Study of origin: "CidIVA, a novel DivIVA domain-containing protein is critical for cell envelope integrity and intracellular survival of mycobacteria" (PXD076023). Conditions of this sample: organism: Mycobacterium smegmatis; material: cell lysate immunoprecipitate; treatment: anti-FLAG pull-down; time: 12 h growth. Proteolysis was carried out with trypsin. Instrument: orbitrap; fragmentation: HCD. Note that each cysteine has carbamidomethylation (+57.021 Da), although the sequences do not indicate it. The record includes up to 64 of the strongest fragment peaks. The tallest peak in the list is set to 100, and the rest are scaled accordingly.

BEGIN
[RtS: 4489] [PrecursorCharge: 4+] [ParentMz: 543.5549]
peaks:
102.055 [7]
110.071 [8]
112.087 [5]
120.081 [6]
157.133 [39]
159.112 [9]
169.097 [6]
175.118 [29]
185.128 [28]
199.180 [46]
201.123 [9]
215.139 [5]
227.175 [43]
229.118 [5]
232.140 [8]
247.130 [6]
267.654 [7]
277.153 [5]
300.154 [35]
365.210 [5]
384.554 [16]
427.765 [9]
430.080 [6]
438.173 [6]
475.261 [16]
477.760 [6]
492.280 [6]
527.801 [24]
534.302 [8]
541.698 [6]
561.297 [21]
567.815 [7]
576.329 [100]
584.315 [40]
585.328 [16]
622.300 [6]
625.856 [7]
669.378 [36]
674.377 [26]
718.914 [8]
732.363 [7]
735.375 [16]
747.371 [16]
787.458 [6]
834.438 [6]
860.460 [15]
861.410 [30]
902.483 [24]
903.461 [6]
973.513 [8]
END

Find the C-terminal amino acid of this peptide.
R (arginine).

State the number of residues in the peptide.
Number of residues: 21.

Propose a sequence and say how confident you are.
ALGGHGELVSVPAELRPALER, firm, 99%

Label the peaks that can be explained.
175.118 y_1, 585.328 y_5, 427.765 y_7^2+, 492.280 y_8^2+, 527.801 y_9^2+, 576.329 y_10^2+, 384.554 y_10^3+, 625.856 y_11^2+, 669.378 y_12^2+, 718.914 y_13^2+, 185.128 b_2, 247.130 b_6^2+, 622.300 b_7, 735.375 b_8, 834.438 b_9, 567.815 y_10-NH3^2+, 903.461 b_10-H2O, 157.133 a_2, 169.097 PA internal, 300.154 GEL internal, 102.055 E immonium, 110.071 H immonium, 112.087 R-NH3 immonium

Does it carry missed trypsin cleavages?
The peptide contains none.

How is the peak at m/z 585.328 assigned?
Peak m/z 585.328 -> y_5: the last 5 residues (PALER), charge 1+.

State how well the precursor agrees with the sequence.
That is an error of +2.1 ppm, since the calculated m/z is 543.5537.